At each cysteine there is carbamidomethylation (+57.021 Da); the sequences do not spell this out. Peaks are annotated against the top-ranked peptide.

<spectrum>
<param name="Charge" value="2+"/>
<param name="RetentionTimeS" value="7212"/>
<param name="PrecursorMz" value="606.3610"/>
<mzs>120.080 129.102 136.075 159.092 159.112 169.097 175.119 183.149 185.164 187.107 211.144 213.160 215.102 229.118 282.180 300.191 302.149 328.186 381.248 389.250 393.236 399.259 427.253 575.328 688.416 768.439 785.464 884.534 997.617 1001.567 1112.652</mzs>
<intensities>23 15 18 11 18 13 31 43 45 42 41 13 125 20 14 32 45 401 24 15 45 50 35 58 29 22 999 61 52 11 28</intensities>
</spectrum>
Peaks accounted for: 175.12 (y1), 389.25 (y3), 575.33 (y4), 688.42 (y5), 785.46 (y6), 393.24 (y6++), 884.53 (y7), 997.62 (y8), 1112.65 (y9), 215.10 (b2), 328.19 (b3), 427.25 (b4), 768.44 (y6-NH3), 187.11 (a2), 300.19 (a3), 399.26 (a4), 183.15 (internal PL-CO), 185.16 (internal LV-CO), 211.14 (internal PL), 213.16 (internal LV), 229.12 (internal DL), 159.09 (Imm-W)
Possible peptides: {"VDLVPLWTLR": 0.99}
PTMs: none
Chemical formula: C58H94N14O14
Calculated mass: 1210.7074 Da
Mass error: +0.0 ppm
Explained intensity: 92%
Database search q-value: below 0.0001
Observed mass: 1210.707 Da
Order taken from the database: T8-L9

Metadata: The sample was digested using trypsin. Spectra were recorded on Orbitrap Exploris 480 using HCD fragmentation.